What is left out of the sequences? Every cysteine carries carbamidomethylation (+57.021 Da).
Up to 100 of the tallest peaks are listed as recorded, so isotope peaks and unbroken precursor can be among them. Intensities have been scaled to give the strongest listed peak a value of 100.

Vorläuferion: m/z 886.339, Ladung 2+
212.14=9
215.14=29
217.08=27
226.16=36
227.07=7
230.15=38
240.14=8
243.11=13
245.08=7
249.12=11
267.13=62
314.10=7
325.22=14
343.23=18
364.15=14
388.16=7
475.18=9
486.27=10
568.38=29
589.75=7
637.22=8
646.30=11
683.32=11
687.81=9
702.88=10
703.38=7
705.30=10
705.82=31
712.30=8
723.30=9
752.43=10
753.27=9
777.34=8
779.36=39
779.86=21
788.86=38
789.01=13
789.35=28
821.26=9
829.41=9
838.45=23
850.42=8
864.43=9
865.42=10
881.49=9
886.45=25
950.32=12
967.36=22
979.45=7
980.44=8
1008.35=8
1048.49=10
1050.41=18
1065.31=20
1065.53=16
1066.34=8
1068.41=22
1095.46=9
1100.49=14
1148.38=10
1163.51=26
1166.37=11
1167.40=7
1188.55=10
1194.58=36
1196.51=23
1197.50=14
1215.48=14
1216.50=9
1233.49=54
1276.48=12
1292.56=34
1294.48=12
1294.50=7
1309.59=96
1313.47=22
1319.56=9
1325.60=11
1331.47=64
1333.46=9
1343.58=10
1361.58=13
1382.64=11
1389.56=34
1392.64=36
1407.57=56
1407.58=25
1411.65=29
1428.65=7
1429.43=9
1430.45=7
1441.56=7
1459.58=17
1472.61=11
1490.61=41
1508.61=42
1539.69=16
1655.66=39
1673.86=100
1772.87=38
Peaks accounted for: 267.13 y2; 1429.43 y11; 215.14 b2; 343.23 b3; 568.38 b5; 850.42 b7; 979.45 b8; 753.27 b12 2+; 249.12 y2-H2O; 364.15 y3-H2O; 1331.47 y11-H3PO4; 1459.58 y12-H3PO4; 325.22 b3-H2O; 752.43 b7-H3PO4; 881.49 b8-H3PO4; 1048.49 b9-H3PO4; 1163.51 b10-H3PO4; 1292.56 b11-H3PO4; 1407.57 b12-H3PO4; 1508.61 b13-H3PO4; 637.22 internal PKS[Phospho]DE
Top hit: LTKPKS[Phospho]DES[Phospho]DEDTF
Probability correct: 99%
Other possibilities: none
Modified residues: phosphorylation on S6 and phosphorylation on S9
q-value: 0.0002
Source protein: UDP-sugar transporter protein SLC35A5 (SLC35A5, Q9BS91)
Residues the ladder does not order: L1-T2, P4-K5, S6-D7, S9-D12, T13-F14

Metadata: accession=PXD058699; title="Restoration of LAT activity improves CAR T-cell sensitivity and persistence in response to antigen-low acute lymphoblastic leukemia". Taxonomy: Homo sapiens. For digestion, trypsin was used. The mass spectrometer was Q Exactive HF-X. Note that fragments of known charge are reported as if singly charged.